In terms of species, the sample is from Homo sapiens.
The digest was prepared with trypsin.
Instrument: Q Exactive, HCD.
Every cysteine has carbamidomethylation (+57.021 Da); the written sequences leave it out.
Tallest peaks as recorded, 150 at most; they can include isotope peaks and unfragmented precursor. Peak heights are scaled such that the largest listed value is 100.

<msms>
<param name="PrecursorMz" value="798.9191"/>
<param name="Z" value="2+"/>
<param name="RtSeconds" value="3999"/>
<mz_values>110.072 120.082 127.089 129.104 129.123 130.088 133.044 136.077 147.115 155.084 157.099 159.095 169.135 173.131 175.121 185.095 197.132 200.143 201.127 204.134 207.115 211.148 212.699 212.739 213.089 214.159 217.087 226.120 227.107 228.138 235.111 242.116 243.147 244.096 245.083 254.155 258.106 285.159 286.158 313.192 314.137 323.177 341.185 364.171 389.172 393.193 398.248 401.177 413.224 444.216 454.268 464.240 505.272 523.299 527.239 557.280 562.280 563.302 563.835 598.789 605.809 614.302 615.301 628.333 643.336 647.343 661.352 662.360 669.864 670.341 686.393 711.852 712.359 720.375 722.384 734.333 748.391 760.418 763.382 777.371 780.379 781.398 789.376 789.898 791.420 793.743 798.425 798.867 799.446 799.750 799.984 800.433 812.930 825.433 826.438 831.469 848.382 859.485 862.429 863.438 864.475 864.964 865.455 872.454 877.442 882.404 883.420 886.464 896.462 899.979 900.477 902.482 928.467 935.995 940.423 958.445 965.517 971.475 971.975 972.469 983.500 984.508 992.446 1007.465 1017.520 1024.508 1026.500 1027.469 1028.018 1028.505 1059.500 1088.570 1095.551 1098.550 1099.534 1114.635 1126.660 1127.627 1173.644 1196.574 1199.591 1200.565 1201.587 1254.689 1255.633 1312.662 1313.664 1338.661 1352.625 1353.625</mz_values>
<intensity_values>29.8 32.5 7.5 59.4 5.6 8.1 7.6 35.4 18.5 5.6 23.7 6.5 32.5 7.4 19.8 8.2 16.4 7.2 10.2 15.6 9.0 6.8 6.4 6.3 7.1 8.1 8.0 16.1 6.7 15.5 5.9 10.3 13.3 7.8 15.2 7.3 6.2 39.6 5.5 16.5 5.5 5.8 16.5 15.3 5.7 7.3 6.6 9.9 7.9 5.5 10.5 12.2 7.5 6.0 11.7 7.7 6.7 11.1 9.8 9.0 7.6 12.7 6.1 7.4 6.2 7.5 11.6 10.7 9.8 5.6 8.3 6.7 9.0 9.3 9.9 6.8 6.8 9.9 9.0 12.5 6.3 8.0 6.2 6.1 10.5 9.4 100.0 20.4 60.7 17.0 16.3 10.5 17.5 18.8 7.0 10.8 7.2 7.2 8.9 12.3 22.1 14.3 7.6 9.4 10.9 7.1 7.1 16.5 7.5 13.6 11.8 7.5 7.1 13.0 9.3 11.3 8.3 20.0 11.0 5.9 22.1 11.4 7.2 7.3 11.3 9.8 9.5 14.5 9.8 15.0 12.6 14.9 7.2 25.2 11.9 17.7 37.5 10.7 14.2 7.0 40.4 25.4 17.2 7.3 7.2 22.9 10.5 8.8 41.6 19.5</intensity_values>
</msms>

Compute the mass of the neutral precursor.
1595.824 Da, where the mass equals 2 times (m/z − 1.00728).

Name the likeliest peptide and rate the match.
- GVQLTDSAYVVASMR (high, 99%)

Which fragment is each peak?
y1 (175.121), y3 (393.193), y4 (464.240), y5 (563.302), y7 (825.433), y7²⁺ (413.224), y8 (896.462), y9 (983.500), y10 (1098.550), y11 (1199.591), y12 (1312.662), b2 (157.099), b3 (285.159), b4 (398.248), b6 (614.302), y13-H2O²⁺ (711.852), y13-NH3²⁺ (712.359), a2 (129.104), prec-H2O²⁺ (789.898), immonium Y (136.077), b6 13C (615.301), y7 13C (826.438), y9 13C (984.508), y12 13C (1313.664)

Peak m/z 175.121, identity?
The m/z 175.121 peak is y1, meaning the last residue (R), charge 1+.